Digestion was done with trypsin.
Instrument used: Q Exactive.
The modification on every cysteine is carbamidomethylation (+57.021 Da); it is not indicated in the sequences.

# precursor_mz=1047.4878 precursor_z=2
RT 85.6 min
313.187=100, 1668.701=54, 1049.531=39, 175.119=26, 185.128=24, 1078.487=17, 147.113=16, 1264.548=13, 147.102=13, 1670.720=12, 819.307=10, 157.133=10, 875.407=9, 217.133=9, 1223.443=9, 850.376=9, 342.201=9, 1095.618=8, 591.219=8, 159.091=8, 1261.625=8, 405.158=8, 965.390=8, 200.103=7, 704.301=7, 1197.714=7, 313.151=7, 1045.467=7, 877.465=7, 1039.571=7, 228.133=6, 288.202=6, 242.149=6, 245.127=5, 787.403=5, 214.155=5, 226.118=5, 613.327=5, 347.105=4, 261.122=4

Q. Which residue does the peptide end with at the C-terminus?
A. K (lysine).

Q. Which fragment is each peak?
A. 147.113 -> y1 +K, 850.376 -> y6, 1078.487 -> y8 +ID, 1264.548 -> y10 +GE, 1668.701 -> y13 +PFC, 185.128 -> b2 +IA, 313.187 -> b3 +Q, 157.133 -> a2, 200.103 -> int AQ, 214.155 -> int QI-CO, 217.133 -> int PF-CO, 242.149 -> int QI, 245.127 -> int PF, 405.158 -> int PFC, 591.219 -> int PFCGE, 159.091 -> imm W

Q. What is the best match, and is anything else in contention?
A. IAQIPFCGEIDCEDWIK (99%)